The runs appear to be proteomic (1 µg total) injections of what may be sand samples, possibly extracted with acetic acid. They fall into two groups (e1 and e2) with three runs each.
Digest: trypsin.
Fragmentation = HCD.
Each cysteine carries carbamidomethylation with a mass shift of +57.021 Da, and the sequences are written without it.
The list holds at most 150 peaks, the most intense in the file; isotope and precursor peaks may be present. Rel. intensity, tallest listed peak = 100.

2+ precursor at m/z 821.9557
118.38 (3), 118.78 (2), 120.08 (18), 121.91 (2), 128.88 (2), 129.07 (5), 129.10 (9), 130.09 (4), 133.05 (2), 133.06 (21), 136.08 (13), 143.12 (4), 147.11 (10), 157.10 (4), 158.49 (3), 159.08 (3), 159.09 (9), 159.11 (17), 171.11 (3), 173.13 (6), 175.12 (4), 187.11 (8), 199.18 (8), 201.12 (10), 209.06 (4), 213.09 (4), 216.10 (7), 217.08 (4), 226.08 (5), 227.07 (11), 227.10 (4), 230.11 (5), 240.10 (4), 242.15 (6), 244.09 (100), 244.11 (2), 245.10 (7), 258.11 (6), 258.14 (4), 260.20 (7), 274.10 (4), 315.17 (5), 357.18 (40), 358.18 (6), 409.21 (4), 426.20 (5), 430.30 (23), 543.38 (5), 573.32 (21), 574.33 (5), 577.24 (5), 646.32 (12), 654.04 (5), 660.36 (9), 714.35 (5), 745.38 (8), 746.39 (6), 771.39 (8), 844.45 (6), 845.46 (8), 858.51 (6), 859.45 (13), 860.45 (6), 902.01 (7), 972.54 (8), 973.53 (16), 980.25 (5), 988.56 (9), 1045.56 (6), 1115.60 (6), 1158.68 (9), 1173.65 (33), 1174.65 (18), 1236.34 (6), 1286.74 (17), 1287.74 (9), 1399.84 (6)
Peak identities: y1-H2O at 129.10, y1-NH3 at 130.09, IG-CO internal at 143.12, y1 at 147.11, immonium W at 159.09, IG internal at 171.11, IS-CO internal at 173.13, IS internal at 201.12, a2 at 216.10, b2-H2O at 226.08, b2-NH3 at 227.07, QL internal at 242.15, b2 at 244.09, b2+i at 245.10, y2 at 260.20, b3 at 357.18, b3+i at 358.18, y4 at 430.30, y5 at 543.38, y7 at 858.51, y8 at 973.53, y10 at 1173.65, y10+i at 1174.65, y11 at 1286.74, y11+i at 1287.74, y12 at 1399.84
Proposed peptide: DQLISIDEWIGLLK (confident, 99%)
Molecular formula: C76H123N17O23 | Error: -0.6 ppm | Cleavages seen: 9 of 13 | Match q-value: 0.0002